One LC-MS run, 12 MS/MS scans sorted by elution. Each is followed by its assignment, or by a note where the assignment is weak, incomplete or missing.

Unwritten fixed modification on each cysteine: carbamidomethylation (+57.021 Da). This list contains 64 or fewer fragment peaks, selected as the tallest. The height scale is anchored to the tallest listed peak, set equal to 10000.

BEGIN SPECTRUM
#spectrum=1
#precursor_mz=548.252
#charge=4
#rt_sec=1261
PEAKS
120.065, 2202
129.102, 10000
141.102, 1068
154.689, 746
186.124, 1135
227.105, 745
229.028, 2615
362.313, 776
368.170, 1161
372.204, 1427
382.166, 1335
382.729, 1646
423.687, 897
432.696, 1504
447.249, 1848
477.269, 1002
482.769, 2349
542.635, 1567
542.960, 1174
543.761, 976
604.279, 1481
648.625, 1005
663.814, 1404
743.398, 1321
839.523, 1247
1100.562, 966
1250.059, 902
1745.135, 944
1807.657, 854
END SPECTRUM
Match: KCHAEHTPEEEIDHTGAKT - about even
Interpreted peaks: 120.065 -> y(1) | 382.166 -> b(6)++ | 423.687 -> b(7)-H2O++ | 432.696 -> b(7)++ | 477.269 -> y(5) | 543.761 -> p-H2O++++ | 663.814 -> y(12)++

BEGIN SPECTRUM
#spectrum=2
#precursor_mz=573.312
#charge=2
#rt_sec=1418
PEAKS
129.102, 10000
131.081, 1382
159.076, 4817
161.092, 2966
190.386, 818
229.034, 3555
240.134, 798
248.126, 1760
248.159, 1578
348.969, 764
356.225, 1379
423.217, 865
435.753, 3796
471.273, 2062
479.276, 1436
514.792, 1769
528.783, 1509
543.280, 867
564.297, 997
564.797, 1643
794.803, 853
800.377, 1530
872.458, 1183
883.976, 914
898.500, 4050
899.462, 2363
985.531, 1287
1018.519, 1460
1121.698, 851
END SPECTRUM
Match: KNLKEDGISAA - highly likely
Mods: none; Chemical formula: C48H84N14O18; Source protein: Guanine nucleotide-binding protein G(o) subunit alpha (GNAO1, P09471); Protein positions: 21-31; Organism: Homo sapiens; Order not shown by the fragments: K1-L3, K4-I8
Interpreted peaks: 161.092 -> y(2) | 248.126 -> y(3) | 356.225 -> b(3) | 528.783 -> b(10)++ | 564.297 -> p-H2O++ | 564.797 -> p-NH3++ | 898.500 -> b(8) | 985.531 -> b(9)

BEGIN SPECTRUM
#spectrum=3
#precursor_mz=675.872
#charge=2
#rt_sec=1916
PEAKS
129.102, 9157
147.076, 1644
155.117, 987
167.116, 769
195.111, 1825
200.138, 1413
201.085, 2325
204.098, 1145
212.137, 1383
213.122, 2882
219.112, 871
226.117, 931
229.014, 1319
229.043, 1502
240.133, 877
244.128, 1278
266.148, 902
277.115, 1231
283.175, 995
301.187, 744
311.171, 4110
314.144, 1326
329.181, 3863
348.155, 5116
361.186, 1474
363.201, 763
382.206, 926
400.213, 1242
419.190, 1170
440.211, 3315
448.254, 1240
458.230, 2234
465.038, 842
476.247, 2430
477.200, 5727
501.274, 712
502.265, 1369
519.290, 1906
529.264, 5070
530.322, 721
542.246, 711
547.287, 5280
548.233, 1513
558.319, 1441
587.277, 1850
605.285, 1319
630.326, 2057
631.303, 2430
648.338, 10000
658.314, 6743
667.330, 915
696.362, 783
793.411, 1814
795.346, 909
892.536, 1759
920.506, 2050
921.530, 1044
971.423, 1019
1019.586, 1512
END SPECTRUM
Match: KVQTTPPPAVQGQ - highly likely
Mods: none; Chemical formula: C59H99N17O19; Source protein: AP2-associated protein kinase 1 (AAK1, Q2M2I8); Protein positions: 602-614; Organism: Homo sapiens; Order not shown by the fragments: K1-T5
Interpreted peaks: 147.076 -> y(1) | 204.098 -> y(2) | 314.144 -> y(3)-H2O | 502.265 -> y(5) | 558.319 -> b(5) | 696.362 -> y(7) | 793.411 -> y(8) | 920.506 -> b(9) | 1019.586 -> b(10)

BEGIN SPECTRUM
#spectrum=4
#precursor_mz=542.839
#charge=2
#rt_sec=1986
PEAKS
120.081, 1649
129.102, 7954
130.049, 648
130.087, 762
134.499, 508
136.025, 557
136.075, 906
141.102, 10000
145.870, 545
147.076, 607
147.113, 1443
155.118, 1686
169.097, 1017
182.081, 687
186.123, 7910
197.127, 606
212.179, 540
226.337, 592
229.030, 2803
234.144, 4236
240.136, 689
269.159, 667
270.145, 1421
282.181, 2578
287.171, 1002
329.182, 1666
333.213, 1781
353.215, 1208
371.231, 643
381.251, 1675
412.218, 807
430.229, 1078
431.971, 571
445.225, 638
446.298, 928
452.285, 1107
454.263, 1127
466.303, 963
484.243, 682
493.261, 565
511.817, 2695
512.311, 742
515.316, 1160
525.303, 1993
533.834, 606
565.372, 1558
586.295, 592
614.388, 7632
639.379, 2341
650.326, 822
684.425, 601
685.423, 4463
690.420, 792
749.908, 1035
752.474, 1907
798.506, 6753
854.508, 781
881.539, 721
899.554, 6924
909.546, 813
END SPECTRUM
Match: KGPKLDLKVS - highly likely
Mods: none; Chemical formula: C49H89N13O14; Source protein: Protein AHNAK2 (AHNAK2, Q8IVF2); Protein positions: 3744-3753; Organism: Homo sapiens; Order not shown by the fragments: K1-G2, P3-D6, K8-S10
Interpreted peaks: 169.097 -> b(2)-NH3 | 186.123 -> b(2) | 333.213 -> y(3) | 446.298 -> y(4) | 454.263 -> int. PKLD | 533.834 -> p-H2O++ | 639.379 -> b(6) | 752.474 -> b(7) | 881.539 -> y(8)-H2O | 899.554 -> y(8)

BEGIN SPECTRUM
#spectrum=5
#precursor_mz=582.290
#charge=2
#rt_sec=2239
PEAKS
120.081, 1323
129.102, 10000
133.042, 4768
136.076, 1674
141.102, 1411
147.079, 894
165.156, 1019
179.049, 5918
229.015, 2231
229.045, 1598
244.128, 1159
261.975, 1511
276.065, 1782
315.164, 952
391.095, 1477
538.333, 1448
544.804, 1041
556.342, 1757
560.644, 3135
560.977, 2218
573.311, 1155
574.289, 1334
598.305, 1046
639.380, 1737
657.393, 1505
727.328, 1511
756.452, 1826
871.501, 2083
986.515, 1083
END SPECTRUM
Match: KINSITVDNC - almost certain
Mods: only the fixed ones; Chemical formula: C47H82N14O18S; Source protein: Adenylyl cyclase-associated protein 1 (CAP1, Q01518); Protein positions: 366-375; Organism: Homo sapiens; Order not shown by the fragments: K1-I5
Interpreted peaks: 133.042 -> immonium C(cam) | 179.049 -> y(1) | 276.065 -> y(2)-NH3 | 315.164 -> int. INS | 391.095 -> y(3)-NH3 | 538.333 -> b(5)-H2O | 556.342 -> b(5) | 639.380 -> b(6)-H2O | 657.393 -> b(6) | 756.452 -> b(7) | 871.501 -> b(8)

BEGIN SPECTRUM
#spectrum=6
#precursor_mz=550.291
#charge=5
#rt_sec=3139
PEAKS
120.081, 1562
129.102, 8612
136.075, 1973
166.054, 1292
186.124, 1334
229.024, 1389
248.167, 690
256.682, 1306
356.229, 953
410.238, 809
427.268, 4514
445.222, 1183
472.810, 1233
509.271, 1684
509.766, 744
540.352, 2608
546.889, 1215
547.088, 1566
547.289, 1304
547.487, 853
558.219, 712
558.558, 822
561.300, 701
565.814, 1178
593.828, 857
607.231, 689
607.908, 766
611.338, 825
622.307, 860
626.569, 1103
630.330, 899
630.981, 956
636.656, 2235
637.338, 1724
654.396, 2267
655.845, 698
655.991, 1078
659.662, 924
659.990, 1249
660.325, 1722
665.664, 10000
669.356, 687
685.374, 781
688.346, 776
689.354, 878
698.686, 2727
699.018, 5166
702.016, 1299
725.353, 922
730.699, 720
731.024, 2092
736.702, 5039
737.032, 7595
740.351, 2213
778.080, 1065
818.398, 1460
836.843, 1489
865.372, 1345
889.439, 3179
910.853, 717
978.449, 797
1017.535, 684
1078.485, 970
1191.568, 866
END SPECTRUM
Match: KVQAINVSSRFEEEIKAEQEERK - almost certain
Mods: none; Chemical formula: C117H195N35O41; Source protein: EF-hand domain-containing protein D2 (EFHD2, Q96C19); Protein positions: 197-219; Organism: Homo sapiens; Order not shown by the fragments: K1-Q3, S9-E13, E20-K23
Interpreted peaks: 120.081 -> immonium F | 129.102 -> y(1)-H2O | 356.229 -> b(3) | 410.238 -> b(4)-NH3 | 427.268 -> b(4) | 445.222 -> y(7)++ | 509.271 -> y(8)++ | 540.352 -> b(5) | 546.889 -> p-NH3^5 | 547.088 -> p-NH3^5 isotope | 547.289 -> p-NH3^5 2nd isotope | 547.487 -> p-NH3^5 3rd isotope | 561.300 -> y(4) | 565.814 -> y(9)++ | 630.330 -> y(10)++ | 636.656 -> y(15)+++ | 654.396 -> b(6) | 665.664 -> y(16)+++ | 689.354 -> y(5) | 698.686 -> y(17)+++ | 699.018 -> y(17)+++ isotope | 736.702 -> y(18)+++ | 737.032 -> y(18)+++ isotope | 818.398 -> y(6) | 889.439 -> y(7) | 1017.535 -> y(8)

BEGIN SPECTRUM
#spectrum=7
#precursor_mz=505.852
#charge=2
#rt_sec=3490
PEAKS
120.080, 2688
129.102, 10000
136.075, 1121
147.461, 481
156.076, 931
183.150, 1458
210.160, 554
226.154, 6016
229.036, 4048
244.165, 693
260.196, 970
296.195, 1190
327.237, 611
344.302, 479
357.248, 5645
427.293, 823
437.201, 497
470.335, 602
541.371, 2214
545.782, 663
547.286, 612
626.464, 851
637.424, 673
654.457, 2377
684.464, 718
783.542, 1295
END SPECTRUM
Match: KVVTIIPKI - almost certain
Mods: none; Chemical formula: C49H91N11O11; Source protein: Armadillo repeat-containing protein 10 (ARMC10, Q8N2F6); Protein positions: 335-343; Organism: Homo sapiens; Order not shown by the fragments: K1-V2, T4-I5, K8-I9
Interpreted peaks: 210.160 -> b(2)-H2O | 260.196 -> y(2) | 327.237 -> b(3) | 357.248 -> y(3) | 427.293 -> int. VTII | 470.335 -> y(4) | 541.371 -> b(5) | 626.464 -> a(6) | 637.424 -> b(6)-NH3 | 654.457 -> b(6) | 684.464 -> y(6) | 783.542 -> y(7)

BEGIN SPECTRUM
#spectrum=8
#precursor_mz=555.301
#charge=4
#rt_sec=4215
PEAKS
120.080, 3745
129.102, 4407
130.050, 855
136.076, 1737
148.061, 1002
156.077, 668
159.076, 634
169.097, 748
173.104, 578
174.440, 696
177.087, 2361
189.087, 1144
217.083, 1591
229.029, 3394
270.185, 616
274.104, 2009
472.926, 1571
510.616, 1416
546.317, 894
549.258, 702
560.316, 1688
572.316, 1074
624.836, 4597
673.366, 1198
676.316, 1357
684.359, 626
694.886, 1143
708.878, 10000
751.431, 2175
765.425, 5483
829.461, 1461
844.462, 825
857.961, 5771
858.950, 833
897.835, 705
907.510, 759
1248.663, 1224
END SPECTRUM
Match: KRLEAELAAHEPAIQGVLDTG - highly likely
Mods: none; Chemical formula: C96H160N28O32; Source protein: Spectrin alpha chain, non-erythrocytic 1 (SPTAN1, Q13813); Protein positions: 1807-1827; Organism: Homo sapiens; Order not shown by the fragments: K1-H10, L18-D19, T20-G21
Interpreted peaks: 159.076 -> y(2)-H2O | 169.097 -> int. PA | 177.087 -> y(2) | 189.087 -> int. DT-CO | 217.083 -> int. DT | 274.104 -> y(3)-H2O | 472.926 -> b(13)+++ | 510.616 -> b(14)+++ | 560.316 -> b(10)++ | 572.316 -> b(16)+++ | 624.836 -> b(11)++ | 673.366 -> b(12)++ | 708.878 -> b(13)++ | 765.425 -> b(14)++ | 829.461 -> b(15)++ | 857.961 -> b(16)++ | 907.510 -> b(17)++ | 1248.663 -> b(11)

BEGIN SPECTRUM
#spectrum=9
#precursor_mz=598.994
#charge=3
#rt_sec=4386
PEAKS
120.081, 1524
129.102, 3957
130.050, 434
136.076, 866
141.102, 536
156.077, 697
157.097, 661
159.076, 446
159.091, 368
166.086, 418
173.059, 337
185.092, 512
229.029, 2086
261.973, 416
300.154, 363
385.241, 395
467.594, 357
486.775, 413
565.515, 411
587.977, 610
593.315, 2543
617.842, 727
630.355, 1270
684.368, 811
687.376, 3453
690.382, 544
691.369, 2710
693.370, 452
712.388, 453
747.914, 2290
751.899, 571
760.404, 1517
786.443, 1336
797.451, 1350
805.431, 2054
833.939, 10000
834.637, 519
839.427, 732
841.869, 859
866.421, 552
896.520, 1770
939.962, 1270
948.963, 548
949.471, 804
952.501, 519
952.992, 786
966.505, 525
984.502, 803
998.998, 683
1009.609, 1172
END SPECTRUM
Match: KGDIFLVRGGMRAVEF - highly likely
Mods: none; Chemical formula: C81H131N23O21S; Source protein: Transitional endoplasmic reticulum ATPase (VCP, P55072); Protein positions: 148-163; Organism: Homo sapiens; Order not shown by the fragments: L6-R8, G9-E15
Interpreted peaks: 120.081 -> immonium F | 166.086 -> y(1) | 300.154 -> int. AVE | 593.315 -> p-NH3+++ | 617.842 -> y(11)++ | 691.369 -> y(12)++ | 747.914 -> y(13)++ | 805.431 -> y(14)++ | 833.939 -> y(15)++ | 866.421 -> y(8)
Another precursor seems to contribute: KGQIQEIVLVGGSTRIP (3+), giving 630.355 -> y(6) | 684.368 -> b(6) | 687.376 -> y(7) | 786.443 -> y(8) | 797.451 -> b(7) | 896.520 -> b(8) | 1009.609 -> b(9)

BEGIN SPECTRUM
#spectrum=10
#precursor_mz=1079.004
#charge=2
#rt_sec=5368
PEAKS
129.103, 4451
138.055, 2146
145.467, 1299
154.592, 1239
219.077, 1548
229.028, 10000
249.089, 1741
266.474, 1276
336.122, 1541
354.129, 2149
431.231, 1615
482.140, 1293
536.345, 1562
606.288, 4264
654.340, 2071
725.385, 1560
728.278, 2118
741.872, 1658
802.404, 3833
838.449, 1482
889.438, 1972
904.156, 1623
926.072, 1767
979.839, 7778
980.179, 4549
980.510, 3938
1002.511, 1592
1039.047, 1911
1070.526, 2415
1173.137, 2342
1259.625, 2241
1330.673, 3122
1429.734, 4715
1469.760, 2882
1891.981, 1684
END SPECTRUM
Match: KQDSFPVSLEQAVTDSAM[Oxidation]TS - highly likely
Mods: oxidation on M18; Chemical formula: C90H145N23O36S; Source protein: Microtubule-associated protein 2 (MAP2, P11137); Protein positions: 495-514; Organism: Homo sapiens; Order not shown by the fragments: K1-F5, P6-V7, E10-Q11, T14-A17, M18-S20
Interpreted peaks: 336.122 -> y(3)-H2O | 354.129 -> y(3) | 431.231 -> int. SFPV | 606.288 -> b(5) | 654.340 -> int. PVSLEQ | 728.278 -> y(7) | 802.404 -> b(7) | 889.438 -> b(8) | 1002.511 -> b(9) | 1259.625 -> b(11) | 1330.673 -> b(12) | 1429.734 -> b(13)

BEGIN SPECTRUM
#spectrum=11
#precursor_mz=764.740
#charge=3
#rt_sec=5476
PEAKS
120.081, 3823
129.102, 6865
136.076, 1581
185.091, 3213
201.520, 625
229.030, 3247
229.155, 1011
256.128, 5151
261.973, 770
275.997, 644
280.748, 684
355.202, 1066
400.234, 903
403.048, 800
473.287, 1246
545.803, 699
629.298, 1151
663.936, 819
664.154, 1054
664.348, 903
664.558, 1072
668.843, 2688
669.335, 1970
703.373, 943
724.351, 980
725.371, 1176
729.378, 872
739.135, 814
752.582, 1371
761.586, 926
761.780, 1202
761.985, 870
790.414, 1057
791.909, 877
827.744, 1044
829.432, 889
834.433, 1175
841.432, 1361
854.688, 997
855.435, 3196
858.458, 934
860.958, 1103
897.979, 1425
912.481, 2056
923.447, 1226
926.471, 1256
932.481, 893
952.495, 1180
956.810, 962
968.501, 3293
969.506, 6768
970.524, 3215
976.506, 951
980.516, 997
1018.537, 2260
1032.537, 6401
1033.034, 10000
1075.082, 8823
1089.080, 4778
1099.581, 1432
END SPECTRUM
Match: [Acetyl]-AAAVPQRAWTVEQLRSEQLP - highly likely
Mods: acetylation on the N-terminus; Chemical formula: C101H162N30O31; Source protein: Peptidyl-prolyl cis-trans isomerase FKBP3 (FKBP3, Q00688); Protein positions: 2-21; Organism: Homo sapiens; Order not shown by the fragments: A1-A2, P5-V11, Q13-L14, R15-E17
Interpreted peaks: 185.091 -> b(2) | 229.155 -> y(2) | 256.128 -> b(3) | 355.202 -> b(4) | 703.373 -> y(18)+++ | 729.378 -> y(6) | 790.414 -> b(8)-NH3 | 912.481 -> y(15)-NH3++ | 968.501 -> b(17)++ | 969.506 -> y(16)++ | 970.524 -> y(8) | 976.506 -> b(9)-NH3 | 1032.537 -> b(18)++ | 1033.034 -> b(18)++ isotope | 1089.080 -> b(19)++ | 1099.581 -> y(9)

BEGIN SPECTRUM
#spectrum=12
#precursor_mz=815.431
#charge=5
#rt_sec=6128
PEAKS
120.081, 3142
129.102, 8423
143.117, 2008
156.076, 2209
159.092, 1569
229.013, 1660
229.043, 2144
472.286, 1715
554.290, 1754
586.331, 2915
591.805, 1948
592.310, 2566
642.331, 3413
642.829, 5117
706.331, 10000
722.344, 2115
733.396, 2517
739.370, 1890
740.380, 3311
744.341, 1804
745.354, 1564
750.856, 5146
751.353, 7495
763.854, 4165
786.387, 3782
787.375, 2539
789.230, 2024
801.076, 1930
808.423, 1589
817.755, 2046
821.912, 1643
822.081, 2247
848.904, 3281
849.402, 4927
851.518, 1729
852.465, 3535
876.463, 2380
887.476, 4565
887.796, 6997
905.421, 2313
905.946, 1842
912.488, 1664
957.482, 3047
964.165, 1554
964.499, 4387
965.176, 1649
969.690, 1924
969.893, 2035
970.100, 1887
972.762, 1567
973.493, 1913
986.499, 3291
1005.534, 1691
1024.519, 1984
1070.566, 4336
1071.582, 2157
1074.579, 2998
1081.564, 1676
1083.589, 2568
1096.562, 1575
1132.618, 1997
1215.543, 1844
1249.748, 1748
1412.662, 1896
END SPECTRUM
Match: KILDVGCGGGLLTEPLGRLGASVIGIDPVDENIKTAQCH - highly likely
Mods: only the fixed ones; Chemical formula: C175H294N50O57S2; Source protein: Ubiquinone biosynthesis O-methyltransferase, mitochondrial (COQ3, Q9NZJ6); Protein positions: 149-187; Organism: Homo sapiens; Order not shown by the fragments: K1-C7, T13-E14, P15-V23, G25-I26, P28-V29, D30-I33, K34-C38
Interpreted peaks: 156.076 -> y(1) | 706.331 -> y(12)++ | 744.341 -> y(6) | 763.854 -> y(13)++ | 848.904 -> y(15)++ | 849.402 -> y(15)++ isotope | 887.476 -> y(25)+++ | 957.482 -> b(10) | 964.165 -> y(27)+++ | 964.499 -> y(27)+++ isotope | 1070.566 -> b(11) | 1074.579 -> b(22)-NH3++ | 1096.562 -> y(32)+++ | 1132.618 -> b(23)++ | 1215.543 -> y(10)

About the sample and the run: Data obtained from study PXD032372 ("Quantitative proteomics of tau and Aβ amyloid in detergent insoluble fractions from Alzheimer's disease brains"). Source species: Homo sapiens. Experimental condition: material: frontal cortex; clinical group: Alzheimer's disease. The proteins were cleaved with Lys-N. The mass spectrometer used was Orbitrap Eclipse, with HCD as the fragmentation method.